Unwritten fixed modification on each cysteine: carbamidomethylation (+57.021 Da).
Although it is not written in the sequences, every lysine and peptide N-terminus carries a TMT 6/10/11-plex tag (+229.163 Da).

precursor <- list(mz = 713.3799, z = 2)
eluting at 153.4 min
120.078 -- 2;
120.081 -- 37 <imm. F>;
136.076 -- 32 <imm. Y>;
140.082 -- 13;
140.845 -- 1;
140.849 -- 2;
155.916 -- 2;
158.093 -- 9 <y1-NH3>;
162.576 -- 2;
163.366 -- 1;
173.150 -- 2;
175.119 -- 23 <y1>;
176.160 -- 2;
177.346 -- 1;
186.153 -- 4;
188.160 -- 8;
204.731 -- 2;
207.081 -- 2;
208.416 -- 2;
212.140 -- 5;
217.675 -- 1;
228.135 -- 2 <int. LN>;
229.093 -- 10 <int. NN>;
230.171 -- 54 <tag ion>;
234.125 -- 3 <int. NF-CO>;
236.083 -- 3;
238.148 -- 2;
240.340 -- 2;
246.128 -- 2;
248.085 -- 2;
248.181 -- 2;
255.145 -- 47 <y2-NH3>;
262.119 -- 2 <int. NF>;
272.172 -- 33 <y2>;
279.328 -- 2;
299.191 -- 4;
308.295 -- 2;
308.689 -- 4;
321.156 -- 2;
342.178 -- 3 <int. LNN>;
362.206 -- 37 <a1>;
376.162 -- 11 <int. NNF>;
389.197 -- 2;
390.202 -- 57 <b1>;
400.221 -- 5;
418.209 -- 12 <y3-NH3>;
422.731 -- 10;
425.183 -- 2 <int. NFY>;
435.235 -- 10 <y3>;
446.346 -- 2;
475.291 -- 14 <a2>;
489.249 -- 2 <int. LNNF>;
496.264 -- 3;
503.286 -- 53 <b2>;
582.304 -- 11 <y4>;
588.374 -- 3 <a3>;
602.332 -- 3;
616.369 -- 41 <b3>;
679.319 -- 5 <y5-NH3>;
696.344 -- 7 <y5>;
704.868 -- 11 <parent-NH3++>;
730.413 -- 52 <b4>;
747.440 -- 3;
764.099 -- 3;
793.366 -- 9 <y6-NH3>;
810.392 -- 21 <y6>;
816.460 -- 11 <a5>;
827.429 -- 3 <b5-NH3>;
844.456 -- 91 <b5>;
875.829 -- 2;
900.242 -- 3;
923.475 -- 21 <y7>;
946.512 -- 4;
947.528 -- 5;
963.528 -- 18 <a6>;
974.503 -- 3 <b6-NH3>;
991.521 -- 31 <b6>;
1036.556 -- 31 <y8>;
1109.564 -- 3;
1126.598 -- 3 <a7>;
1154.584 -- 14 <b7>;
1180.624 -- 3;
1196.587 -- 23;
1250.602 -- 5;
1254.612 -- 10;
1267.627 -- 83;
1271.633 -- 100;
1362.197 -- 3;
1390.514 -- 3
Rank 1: CLLNNFYPR
Chance of being right: 99%
Modified residues: only the fixed ones; Calculated monoisotopic mass: 1424.7437 Da; Precursor mass error: +1.1 ppm; Backbone bonds with an ion: 8 of 8; Observed mass: 1424.745 Da; Cleavage: one end was not made by the enzyme; Order not shown by the fragments: none

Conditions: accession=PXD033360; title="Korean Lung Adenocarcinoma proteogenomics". Source organism: Homo sapiens. Enzyme: trypsin. These are HCD spectra acquired on Q Exactive.